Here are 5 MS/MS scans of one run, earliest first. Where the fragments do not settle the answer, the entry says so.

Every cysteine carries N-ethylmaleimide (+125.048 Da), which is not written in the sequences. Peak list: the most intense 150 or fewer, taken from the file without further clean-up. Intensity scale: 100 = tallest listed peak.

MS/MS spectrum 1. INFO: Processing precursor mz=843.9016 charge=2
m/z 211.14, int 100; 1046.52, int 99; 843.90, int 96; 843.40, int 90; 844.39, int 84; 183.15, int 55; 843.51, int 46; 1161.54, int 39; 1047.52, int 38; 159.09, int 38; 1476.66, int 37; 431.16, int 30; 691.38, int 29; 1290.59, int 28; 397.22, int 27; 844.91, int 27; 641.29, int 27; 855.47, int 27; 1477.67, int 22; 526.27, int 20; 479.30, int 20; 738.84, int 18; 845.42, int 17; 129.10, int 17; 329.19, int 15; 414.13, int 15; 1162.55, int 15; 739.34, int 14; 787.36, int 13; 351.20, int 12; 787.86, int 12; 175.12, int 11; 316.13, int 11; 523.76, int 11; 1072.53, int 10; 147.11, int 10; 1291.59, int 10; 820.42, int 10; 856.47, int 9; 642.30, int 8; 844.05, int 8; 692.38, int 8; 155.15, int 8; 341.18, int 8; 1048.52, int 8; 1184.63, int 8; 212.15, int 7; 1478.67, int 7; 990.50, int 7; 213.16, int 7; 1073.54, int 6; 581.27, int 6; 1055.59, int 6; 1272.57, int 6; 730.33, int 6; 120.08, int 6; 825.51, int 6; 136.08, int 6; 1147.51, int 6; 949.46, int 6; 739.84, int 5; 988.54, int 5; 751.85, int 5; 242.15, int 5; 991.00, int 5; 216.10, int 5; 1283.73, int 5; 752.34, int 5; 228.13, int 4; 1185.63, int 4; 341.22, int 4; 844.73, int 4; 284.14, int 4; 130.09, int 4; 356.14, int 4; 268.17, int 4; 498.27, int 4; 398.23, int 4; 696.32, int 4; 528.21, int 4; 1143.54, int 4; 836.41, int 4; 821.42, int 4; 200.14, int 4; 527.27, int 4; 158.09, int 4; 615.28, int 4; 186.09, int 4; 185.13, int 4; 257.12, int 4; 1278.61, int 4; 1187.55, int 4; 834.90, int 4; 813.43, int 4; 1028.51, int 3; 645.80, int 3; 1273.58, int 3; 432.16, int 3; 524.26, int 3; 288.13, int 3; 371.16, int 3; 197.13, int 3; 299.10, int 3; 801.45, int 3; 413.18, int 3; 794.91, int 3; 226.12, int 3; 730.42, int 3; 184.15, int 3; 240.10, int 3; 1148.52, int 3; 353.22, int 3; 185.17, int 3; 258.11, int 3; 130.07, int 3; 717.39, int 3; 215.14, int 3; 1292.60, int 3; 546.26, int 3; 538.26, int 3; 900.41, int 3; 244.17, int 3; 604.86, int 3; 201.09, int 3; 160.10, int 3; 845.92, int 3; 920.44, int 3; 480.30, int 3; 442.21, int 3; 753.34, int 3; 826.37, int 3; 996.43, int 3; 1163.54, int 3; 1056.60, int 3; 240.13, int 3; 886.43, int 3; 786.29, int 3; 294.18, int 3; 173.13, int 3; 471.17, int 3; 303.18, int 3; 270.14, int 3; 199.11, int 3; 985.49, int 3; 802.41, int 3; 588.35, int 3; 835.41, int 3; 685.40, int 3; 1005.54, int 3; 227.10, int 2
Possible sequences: {"(+26.02)-IAWEDPEEPDKGFK": "45%", "anything else": "55%"}
Labelled peaks: 120.08 [Imm-F]; 129.10 [y1-H2O]; 130.09 [y1-NH3]; 147.11 [y1]; 159.09 [Imm-W]; 160.10 [Imm-W M+1]; 183.15 [a2]; 184.15 [a2 M+1]; 199.11 [internal PE-CO]; 211.14 [b2]; 212.15 [b2 M+1]; 227.10 [internal PE]; 288.13 [internal WE-CO]; 294.18 [y2]; 316.13 [internal WE]; 341.18 [internal PDK]; 351.20 [y3]; 356.14 [internal PEE]; 397.22 [b3]; 398.23 [b3 M+1]; 431.16 [internal WED]; 432.16 [internal WED M+1]; 471.17 [internal EDPE]; 479.30 [y4]; 480.30 [y4 M+1]; 498.27 [a4]; 523.76 [y9++]; 524.26 [y9++ M+1]; 526.27 [b4]; 527.27 [b4 M+1]; 528.21 [internal WEDP]; 581.27 [y10++]; 641.29 [b5]; 642.30 [b5 M+1]; 645.80 [y11++]; 691.38 [y6]; 692.38 [y6 M+1]; 696.32 [internal PEEPDK]; 730.33 [y12-NH3++]; 738.84 [y12++]; 739.34 [y12++ M+1]; 739.84 [y12++ M+2]; 802.41 [y7-H2O]; 820.42 [y7]; 821.42 [y7 M+1]; 834.90 [prec-H2O++]; 843.90 [prec++]; 949.46 [y8]; 996.43 [b8]; 1028.51 [y9-H2O]; 1046.52 [y9]; 1047.52 [y9 M+1]; 1048.52 [y9 M+2]; 1143.54 [y10-H2O]; 1161.54 [y10]; 1162.55 [y10 M+1]; 1163.54 [y10 M+2]; 1272.57 [y11-H2O]; 1273.58 [y11-H2O M+1]; 1290.59 [y11]; 1291.59 [y11 M+1]; 1292.60 [y11 M+2]; 1476.66 [y12]; 1477.67 [y12 M+1]; 1478.67 [y12 M+2]

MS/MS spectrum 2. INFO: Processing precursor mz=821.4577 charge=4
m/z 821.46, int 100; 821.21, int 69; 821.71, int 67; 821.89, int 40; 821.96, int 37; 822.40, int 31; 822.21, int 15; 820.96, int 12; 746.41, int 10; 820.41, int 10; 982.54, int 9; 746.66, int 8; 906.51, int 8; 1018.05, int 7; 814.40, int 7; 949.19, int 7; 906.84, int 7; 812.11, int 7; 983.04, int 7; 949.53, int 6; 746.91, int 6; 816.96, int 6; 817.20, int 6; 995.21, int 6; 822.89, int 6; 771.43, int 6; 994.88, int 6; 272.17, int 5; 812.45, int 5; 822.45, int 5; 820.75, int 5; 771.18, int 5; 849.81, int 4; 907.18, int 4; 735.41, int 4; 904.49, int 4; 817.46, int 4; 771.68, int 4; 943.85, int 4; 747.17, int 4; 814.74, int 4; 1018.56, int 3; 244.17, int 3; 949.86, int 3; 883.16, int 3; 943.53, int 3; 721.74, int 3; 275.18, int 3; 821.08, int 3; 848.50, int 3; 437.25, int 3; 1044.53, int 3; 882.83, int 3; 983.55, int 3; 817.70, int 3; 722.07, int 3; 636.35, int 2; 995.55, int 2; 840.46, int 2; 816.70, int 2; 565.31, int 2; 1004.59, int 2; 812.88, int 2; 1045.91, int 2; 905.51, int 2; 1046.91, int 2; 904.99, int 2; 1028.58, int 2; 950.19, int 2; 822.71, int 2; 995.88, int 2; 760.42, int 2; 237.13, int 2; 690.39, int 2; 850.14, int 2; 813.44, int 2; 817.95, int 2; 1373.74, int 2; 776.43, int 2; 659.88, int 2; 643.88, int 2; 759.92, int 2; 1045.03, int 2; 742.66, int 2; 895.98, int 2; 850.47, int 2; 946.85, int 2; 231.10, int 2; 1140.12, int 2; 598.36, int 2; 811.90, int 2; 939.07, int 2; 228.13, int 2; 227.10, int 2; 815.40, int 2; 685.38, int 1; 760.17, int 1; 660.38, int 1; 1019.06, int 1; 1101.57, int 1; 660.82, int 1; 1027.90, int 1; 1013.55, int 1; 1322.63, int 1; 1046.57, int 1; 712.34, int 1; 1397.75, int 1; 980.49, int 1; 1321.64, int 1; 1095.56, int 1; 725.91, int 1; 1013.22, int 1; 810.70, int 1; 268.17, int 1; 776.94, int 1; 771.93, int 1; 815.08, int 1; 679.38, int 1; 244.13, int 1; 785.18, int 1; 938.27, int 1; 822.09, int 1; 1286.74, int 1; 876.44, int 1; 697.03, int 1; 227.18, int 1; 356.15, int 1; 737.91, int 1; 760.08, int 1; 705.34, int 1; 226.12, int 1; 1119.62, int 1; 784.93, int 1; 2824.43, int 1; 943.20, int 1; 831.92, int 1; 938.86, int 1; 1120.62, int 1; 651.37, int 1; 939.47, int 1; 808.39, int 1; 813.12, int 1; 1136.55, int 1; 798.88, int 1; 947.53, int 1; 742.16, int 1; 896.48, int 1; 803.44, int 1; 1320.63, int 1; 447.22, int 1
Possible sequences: {"SLVHQAVLGVDKAGVQQTAHTIQGRLEQAVK selected as M+1": "99%"}
Labelled peaks: 228.13 [internal VQ]; 237.13 [internal VH]; 244.13 [internal DK]; 437.25 [b4]; 565.31 [b5]; 636.35 [b6]; 651.37 [b13-NH3++]; 659.88 [b13++]; 660.38 [b13++ M+1]; 679.38 [b14-H2O++]; 690.39 [y12++]; 721.74 [y20+++]; 722.07 [y20+++ M+1]; 725.91 [y13++]; 735.41 [b7]; 746.41 [y28++++]; 746.66 [y28++++ M+1]; 746.91 [y28++++ M+2]; 747.17 [y28++++ M+3]; 760.08 [y21+++]; 760.42 [y21+++ M+1]; 771.18 [y29++++]; 771.43 [y29++++ M+1]; 771.68 [y29++++ M+2]; 771.93 [y29++++ M+3]; 776.43 [y14++]; 776.94 [y14++ M+1]; 812.11 [y23+++]; 812.45 [y23+++ M+1]; 816.70 [prec-H2O++++]; 816.96 [prec-NH3++++]; 817.20 [prec-NH3++++ M+1]; 817.46 [prec-NH3++++ M+2]; 817.70 [prec-NH3++++ M+3]; 821.21 [prec++++]; 821.46 [prec++++ M+1]; 821.71 [prec++++ M+2]; 821.96 [prec++++ M+3]; 840.46 [y15++]; 848.50 [b8]; 849.81 [y24+++]; 850.14 [y24+++ M+1]; 850.47 [y24+++ M+2]; 882.83 [y25+++]; 883.16 [y25+++ M+1]; 895.98 [y16-NH3++]; 896.48 [y16-NH3++ M+1]; 904.49 [y16++]; 904.99 [y16++ M+1]; 905.51 [b9]; 906.51 [y26+++]; 906.84 [y26+++ M+1]; 907.18 [y26+++ M+2]; 949.19 [y27+++]; 949.53 [y27+++ M+1]; 949.86 [y27+++ M+2]; 950.19 [y27+++ M+3]; 982.54 [y18++]; 983.04 [y18++ M+1]; 983.55 [y18++ M+2]; 994.88 [y28+++]; 995.21 [y28+++ M+1]; 995.55 [y28+++ M+2]; 995.88 [y28+++ M+3]; 1004.59 [b10]; 1018.05 [y19++]; 1018.56 [y19++ M+1]; 1019.06 [y19++ M+2]; 1027.90 [y29+++]; 1028.58 [y9]; 1045.91 [b30+++]; 1119.62 [b11]; 1120.62 [b11 M+1]

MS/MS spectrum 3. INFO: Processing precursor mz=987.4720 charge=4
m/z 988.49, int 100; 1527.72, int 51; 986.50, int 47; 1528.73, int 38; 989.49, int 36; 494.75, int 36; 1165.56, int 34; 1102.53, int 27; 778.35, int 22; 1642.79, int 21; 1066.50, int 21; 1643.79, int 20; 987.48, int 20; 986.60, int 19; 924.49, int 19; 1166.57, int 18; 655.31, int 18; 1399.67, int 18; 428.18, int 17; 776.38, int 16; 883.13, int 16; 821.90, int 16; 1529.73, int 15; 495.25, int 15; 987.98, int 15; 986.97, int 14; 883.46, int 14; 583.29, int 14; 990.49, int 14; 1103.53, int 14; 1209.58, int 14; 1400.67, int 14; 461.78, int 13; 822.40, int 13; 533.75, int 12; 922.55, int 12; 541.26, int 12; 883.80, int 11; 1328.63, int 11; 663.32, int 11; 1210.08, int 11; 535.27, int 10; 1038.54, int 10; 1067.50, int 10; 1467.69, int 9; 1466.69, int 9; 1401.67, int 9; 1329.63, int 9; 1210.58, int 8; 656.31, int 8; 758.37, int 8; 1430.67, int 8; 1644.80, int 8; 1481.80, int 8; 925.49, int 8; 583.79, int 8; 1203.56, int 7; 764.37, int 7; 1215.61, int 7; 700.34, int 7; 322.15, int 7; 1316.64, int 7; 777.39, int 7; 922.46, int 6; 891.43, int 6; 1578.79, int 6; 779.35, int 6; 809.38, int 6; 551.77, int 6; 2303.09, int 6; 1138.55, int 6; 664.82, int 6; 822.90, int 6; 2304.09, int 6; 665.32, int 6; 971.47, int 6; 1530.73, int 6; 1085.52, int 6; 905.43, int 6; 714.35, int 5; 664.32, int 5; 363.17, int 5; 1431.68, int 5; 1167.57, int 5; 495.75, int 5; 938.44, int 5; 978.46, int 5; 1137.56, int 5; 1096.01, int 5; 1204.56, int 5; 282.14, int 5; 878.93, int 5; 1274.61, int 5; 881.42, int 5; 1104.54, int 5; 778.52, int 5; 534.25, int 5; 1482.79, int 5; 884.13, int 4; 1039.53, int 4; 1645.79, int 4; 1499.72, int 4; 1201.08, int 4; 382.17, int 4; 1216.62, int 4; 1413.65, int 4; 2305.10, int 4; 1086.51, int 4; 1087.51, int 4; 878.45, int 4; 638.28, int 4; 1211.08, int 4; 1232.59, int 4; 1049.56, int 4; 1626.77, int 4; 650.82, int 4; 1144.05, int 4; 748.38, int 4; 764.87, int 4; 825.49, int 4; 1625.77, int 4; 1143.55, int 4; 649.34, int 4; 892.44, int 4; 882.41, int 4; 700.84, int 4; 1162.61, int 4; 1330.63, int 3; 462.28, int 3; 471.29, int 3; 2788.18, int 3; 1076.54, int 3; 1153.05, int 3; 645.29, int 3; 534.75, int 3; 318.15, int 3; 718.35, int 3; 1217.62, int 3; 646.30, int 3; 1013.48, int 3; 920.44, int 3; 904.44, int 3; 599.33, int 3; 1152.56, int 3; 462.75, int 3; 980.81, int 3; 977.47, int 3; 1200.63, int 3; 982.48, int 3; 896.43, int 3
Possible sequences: {"SN(+0.98)MLMVIPLTSECRVIYNMENMIGRGHYGTVYK selected as M+1": "30%", "anything else": "70%"}
Labelled peaks: 748.38 [y13++]; 1096.01 [b18++]; 1137.56 [y10]; 1201.08 [y20++]; 1274.61 [b21-NH3++]; 1578.79 [y26++]

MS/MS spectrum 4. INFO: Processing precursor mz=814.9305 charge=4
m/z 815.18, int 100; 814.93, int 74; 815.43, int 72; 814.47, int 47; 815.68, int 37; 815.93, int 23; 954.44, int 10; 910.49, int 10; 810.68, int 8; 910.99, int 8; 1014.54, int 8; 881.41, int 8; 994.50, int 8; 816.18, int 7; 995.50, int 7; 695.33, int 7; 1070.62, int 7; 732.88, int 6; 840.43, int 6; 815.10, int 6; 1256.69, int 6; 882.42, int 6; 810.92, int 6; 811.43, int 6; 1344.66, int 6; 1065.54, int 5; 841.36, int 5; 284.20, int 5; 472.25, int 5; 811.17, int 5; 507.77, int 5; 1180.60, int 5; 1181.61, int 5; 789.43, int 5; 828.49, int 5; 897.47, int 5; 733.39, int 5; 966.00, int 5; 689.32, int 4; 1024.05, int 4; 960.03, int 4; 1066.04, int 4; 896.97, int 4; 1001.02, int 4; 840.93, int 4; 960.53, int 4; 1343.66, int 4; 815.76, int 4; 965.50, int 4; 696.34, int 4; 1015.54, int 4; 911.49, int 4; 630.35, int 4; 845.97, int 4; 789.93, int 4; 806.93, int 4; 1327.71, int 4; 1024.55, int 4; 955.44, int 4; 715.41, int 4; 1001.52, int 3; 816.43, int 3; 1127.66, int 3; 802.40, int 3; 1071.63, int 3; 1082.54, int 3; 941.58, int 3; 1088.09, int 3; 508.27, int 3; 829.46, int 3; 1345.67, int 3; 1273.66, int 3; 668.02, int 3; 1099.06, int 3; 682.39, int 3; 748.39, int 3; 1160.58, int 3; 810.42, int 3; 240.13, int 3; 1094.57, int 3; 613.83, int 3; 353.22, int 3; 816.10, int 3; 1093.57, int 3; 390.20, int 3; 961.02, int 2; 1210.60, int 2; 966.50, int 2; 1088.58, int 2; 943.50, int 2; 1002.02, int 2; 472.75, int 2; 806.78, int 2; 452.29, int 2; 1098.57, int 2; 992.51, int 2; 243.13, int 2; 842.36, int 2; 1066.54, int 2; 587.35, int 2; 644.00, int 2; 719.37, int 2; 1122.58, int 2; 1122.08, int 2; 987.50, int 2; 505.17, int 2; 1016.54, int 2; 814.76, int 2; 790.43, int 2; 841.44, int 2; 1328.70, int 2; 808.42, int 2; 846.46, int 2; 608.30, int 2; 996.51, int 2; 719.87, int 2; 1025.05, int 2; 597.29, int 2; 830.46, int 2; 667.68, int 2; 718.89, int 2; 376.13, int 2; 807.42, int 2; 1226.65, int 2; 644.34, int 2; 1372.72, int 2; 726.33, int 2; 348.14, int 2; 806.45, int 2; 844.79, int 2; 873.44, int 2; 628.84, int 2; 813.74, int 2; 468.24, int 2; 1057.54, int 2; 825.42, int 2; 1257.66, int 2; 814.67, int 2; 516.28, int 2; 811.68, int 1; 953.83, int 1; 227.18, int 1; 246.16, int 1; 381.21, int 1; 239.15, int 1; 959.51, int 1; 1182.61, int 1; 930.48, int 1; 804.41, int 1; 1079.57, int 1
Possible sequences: no peptide assigned

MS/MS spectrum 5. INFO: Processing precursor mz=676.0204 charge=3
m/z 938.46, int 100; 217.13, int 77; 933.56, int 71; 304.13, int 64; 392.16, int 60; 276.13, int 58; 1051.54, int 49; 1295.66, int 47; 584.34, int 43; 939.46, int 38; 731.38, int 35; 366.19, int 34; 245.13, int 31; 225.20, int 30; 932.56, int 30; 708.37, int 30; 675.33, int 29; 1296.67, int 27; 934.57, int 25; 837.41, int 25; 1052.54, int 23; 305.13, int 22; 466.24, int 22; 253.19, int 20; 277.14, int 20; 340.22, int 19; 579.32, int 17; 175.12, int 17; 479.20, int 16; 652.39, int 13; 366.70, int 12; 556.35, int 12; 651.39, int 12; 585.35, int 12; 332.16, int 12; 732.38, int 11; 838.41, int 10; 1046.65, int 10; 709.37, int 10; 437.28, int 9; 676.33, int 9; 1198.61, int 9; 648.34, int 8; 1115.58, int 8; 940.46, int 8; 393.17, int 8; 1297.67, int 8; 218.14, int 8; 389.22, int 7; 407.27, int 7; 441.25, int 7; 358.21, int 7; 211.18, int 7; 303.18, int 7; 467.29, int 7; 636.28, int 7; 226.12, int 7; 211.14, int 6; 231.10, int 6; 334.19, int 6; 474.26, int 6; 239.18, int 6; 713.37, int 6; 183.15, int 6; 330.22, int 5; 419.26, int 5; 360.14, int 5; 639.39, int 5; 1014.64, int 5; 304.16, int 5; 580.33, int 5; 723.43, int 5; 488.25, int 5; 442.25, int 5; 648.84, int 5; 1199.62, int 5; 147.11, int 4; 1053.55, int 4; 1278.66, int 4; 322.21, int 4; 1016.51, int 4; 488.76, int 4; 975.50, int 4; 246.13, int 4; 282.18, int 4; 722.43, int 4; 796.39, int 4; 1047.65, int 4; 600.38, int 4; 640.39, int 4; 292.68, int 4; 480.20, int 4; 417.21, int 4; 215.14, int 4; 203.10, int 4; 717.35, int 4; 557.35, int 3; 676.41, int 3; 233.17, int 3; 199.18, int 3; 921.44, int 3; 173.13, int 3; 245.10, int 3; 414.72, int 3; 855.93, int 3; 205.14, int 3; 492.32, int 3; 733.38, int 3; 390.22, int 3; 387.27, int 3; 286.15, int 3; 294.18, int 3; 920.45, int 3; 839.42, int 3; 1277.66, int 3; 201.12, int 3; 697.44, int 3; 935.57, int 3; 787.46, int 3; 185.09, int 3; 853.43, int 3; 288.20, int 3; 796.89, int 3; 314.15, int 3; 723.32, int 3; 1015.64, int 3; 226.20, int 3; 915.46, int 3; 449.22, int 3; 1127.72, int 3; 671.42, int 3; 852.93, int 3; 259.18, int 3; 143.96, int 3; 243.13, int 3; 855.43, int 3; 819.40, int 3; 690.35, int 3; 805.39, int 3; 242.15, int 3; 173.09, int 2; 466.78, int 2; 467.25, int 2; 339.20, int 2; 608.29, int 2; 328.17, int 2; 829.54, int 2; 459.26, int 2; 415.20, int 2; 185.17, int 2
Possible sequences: {"(+26.02)-LLSPFM(+15.99)PFITEELYQR": "85%", "anything else": "15%"}
Labelled peaks: 173.13 [internal LS-CO]; 175.12 [y1]; 185.09 [internal SP]; 201.12 [internal LS]; 203.10 [internal TE-CO]; 215.14 [internal IT]; 217.13 [internal PF-CO]; 218.14 [internal PF-CO M+1]; 225.20 [a2]; 226.20 [a2 M+1]; 231.10 [internal TE]; 243.13 [internal EL]; 245.10 [internal M(+15.99)P]; 245.13 [internal PF]; 246.13 [internal PF M+1]; 253.19 [b2]; 286.15 [y2-NH3]; 303.18 [y2]; 314.15 [internal SPF-H2O]; 322.21 [b3-H2O]; 332.16 [internal SPF]; 340.22 [b3]; 358.21 [internal PFI]; 360.14 [internal TEE]; 392.16 [internal PFM(+15.99)]; 393.17 [internal PFM(+15.99) M+1]; 419.26 [b4-H2O]; 437.28 [b4]; 449.22 [y3-NH3]; 459.26 [internal PFIT]; 466.24 [y3]; 467.25 [y3 M+1]; 479.20 [internal SPFM(+15.99)]; 480.20 [internal SPFM(+15.99) M+1]; 556.35 [a5]; 557.35 [a5 M+1]; 579.32 [y4]; 580.33 [y4 M+1]; 584.34 [b5]; 585.35 [b5 M+1]; 636.28 [internal PFM(+15.99)PF]; 648.34 [y10++]; 648.84 [y10++ M+1]; 690.35 [y5-H2O]; 708.37 [y5]; 709.37 [y5 M+1]; 713.37 [b6-H2O]; 717.35 [internal PFITEE]; 731.38 [b6]; 732.38 [b6 M+1]; 733.38 [b6 M+2]; 819.40 [y6-H2O]; 837.41 [y6]; 838.41 [y6 M+1]; 839.42 [y6 M+2]; 920.45 [y7-H2O]; 938.46 [y7]; 939.46 [y7 M+1]; 940.46 [y7 M+2]; 975.50 [b8]; 1051.54 [y8]; 1052.54 [y8 M+1]; 1053.55 [y8 M+2]; 1198.61 [y9]; 1199.62 [y9 M+1]; 1277.66 [y10-H2O]; 1278.66 [y10-H2O M+1]; 1295.66 [y10]; 1296.67 [y10 M+1]; 1297.67 [y10 M+2]

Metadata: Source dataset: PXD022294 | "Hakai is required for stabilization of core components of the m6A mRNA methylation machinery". Sample from Drosophila melanogaster. The sample: strain: S2R+; material: cells; genotype: control knockdown (lacZ dsRNA). Cleavage enzyme: trypsin. Fragmentation: HCD; instrument: Q Exactive Plus.